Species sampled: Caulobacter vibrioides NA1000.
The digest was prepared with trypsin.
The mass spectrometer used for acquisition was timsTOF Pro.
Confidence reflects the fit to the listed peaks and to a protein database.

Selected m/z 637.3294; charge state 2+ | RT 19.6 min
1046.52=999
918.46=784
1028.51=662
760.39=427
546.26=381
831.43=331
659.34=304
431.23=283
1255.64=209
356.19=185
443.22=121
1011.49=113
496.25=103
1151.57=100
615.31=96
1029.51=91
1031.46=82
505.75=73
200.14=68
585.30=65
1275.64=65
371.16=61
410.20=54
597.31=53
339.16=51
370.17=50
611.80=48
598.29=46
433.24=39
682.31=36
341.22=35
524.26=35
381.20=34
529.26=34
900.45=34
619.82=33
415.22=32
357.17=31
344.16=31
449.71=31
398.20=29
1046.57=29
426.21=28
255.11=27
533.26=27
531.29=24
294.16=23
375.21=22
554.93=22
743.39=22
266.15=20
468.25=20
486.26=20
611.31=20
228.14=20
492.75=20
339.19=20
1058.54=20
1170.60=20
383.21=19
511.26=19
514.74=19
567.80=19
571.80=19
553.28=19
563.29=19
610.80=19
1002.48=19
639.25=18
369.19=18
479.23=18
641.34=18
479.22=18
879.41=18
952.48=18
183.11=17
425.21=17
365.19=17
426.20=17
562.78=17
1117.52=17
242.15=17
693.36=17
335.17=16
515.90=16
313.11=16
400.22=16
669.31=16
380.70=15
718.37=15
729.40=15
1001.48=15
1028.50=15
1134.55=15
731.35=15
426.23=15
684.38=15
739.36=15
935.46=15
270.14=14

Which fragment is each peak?
y4 431.23
y5 +D 546.26
y6 +L 659.34
y7 +T 760.39
y7²⁺ 380.70
y8 +A 831.43
y9 +S 918.46
y10 +Q 1046.52
b2 +NI 228.14
b3 +Q 356.19
b4 +S 443.22
b6 +AT 615.31
y6-H2O 641.34
y9-H2O 900.45
y10-H2O 1028.51
y10-NH3 1029.51
b3-NH3 339.16
b4-H2O 425.21
b4-NH3 426.20
b5-H2O 496.25
b6-NH3 598.29
a2 200.14
int. IQ 242.15
int. IQSA 400.22

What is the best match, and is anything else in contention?
1) NIQSATLDAQGR (99%)

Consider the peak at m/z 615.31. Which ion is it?
The ion observed at m/z 615.31 is b6. It represents the first 6 residues (NIQSAT), charge 1+.

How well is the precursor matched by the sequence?
The theoretical value, m/z 637.3284, yields a relative error of +1.6 ppm.

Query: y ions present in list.
y4, y5, y6, y7, y8, y9 and y10.

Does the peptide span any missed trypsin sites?
Count: 0.